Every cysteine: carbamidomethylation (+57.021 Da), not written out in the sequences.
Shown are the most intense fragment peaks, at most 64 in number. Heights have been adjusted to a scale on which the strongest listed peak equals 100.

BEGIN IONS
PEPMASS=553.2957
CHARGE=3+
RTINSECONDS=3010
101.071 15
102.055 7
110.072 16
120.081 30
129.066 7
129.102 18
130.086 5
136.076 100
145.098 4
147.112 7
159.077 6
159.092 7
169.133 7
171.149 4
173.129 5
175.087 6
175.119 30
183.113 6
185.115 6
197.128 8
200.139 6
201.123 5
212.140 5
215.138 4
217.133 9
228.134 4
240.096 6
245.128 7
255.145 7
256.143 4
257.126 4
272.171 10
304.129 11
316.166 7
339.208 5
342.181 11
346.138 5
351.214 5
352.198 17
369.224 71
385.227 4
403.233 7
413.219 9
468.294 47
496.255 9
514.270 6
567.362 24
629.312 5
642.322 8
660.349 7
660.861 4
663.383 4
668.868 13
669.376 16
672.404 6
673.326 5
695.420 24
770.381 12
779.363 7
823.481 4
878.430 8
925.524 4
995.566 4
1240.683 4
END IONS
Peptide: ASYPPFATQQVVPPR (almost certain, 99%)
Chemical formula: C77H116N20O21
Monoisotopic mass: 1656.8624 Da
Backbone bonds with an ion: 10 of 14
Measured neutral mass: 1656.865 Da
Stretches of unproven order: A1-S2, P4-F6, A7-T8
Assigned peaks:
| m/z | ion |
|---|---|
| 101.071 | immonium Q |
| 120.081 | immonium F |
| 136.076 | immonium Y |
| 159.077 | b2 |
| 169.133 | internal VP-CO |
| 175.119 | y1 |
| 185.115 | y3²⁺ |
| 197.128 | internal VP |
| 200.139 | internal QV-CO |
| 217.133 | internal PF-CO |
| 228.134 | internal QV |
| 245.128 | internal PF |
| 255.145 | y2-NH3 |
| 257.126 | internal QQ |
| 272.171 | y2 |
| 304.129 | b3-H2O |
| 316.166 | internal PFA |
| 342.181 | internal PPF |
| 351.214 | y3-H2O |
| 352.198 | y3-NH3 |
| 369.224 | y3 |
| 413.219 | internal PPFA |
| 468.294 | y4 |
| 514.270 | internal PPFAT |
| 567.362 | y5 |
| 642.322 | internal PPFATQ |
| 668.868 | y12²⁺ |
| 669.376 | y12²⁺ M+1 |
| 673.326 | internal PFATQQ |
| 695.420 | y6 |
| 823.481 | y7 |
| 995.566 | y9 |

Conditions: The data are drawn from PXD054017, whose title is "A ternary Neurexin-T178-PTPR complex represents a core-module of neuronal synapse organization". Organisms in this study: Mus musculus and Rattus norvegicus. Protein cleavage by trypsin.